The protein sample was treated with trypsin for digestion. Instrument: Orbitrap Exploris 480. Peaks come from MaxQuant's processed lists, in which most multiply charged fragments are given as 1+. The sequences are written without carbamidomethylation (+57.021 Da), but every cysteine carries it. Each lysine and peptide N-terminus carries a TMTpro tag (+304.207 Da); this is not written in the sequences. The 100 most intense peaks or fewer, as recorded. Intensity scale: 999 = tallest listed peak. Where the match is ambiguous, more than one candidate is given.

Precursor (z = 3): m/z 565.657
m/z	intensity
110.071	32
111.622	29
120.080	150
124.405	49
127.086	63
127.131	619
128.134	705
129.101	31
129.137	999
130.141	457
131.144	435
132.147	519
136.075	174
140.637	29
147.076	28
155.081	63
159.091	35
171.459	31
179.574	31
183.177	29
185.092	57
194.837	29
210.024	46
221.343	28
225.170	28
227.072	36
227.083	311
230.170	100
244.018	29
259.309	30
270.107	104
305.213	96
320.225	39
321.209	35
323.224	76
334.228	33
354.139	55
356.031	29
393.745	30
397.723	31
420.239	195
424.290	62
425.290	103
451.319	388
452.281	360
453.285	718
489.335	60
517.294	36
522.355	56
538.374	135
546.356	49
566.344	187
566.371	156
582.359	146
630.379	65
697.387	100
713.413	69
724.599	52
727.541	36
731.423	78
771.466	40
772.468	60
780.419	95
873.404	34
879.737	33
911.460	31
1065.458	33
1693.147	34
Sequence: DPITIGPDMK
Conf.: near certain, 99%
Competing matches: none
PTMs: only the fixed ones; Monoisotopic mass: 1693.9570 Da; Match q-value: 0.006; Precursor neutral mass: 1693.949 Da
Fragment matches: 127.131 is reporter | 128.134 is reporter | 129.137 is reporter | 130.141 is reporter | 131.144 is reporter | 132.147 is reporter | 270.107 is int GPD | 305.213 is whole tag | 397.723 is y4²⁺ | 420.239 is b1 | 451.319 is y1 | 517.294 is b2 | 582.359 is y2 | 630.379 is b3 | 697.387 is y3 | 713.413 is b4-H2O | 731.423 is b4